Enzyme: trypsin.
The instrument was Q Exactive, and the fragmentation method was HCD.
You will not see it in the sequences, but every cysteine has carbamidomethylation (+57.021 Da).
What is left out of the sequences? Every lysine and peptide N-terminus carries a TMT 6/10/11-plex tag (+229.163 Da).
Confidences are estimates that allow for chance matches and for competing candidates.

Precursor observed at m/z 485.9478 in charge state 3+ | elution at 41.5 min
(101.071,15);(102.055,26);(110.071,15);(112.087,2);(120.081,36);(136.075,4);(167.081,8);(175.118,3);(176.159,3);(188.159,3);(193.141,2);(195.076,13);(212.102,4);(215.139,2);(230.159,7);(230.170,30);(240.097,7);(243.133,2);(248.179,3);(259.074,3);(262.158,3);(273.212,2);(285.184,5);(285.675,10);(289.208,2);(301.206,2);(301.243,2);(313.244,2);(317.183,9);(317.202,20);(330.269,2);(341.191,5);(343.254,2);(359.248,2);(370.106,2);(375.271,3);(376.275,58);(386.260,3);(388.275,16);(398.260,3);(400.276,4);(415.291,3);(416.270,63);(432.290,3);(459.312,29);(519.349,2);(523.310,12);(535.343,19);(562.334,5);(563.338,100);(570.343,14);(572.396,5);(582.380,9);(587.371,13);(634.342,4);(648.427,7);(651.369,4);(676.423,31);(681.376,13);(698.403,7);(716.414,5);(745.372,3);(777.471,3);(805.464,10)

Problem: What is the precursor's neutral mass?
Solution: 1454.822 Da, where the mass equals 3 times (m/z − 1.00728).

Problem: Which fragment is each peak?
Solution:
376.275,y1 +K
523.310,y2 +M(ox)
262.158,y2++
651.369,y3 +Q
317.202,b1 +S
416.270,b2 +V
563.338,b3 +F
676.423,b4 +L
805.464,b5 +E
359.248,y1-NH3
459.312,y2-CH4SO
230.159,y2-CH4SO++
587.371,y3-CH4SO
634.342,y3-NH3
716.414,y4-CH4SO
398.260,b2-H2O
289.208,a1
388.275,a2
535.343,a3
648.427,a4
777.471,a5
215.139,int(LE-CO)
243.133,int(LE)
101.071,immonium Q
102.055,immonium E
120.081,immonium F
230.170,whole tag

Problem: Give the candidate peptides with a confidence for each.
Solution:
1) SVFLEQM(ox)K, 0.99

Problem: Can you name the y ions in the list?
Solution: y1, y2 and y3.

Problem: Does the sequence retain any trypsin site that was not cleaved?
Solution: Missed cleavages: none.

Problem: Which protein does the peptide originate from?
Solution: eIF5-mimic protein 2 (BZW1, Q7L1Q6), residues 391 to 398.

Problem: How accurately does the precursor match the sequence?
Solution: Compared with the calculated m/z (485.9476), the error amounts to +0.5 ppm.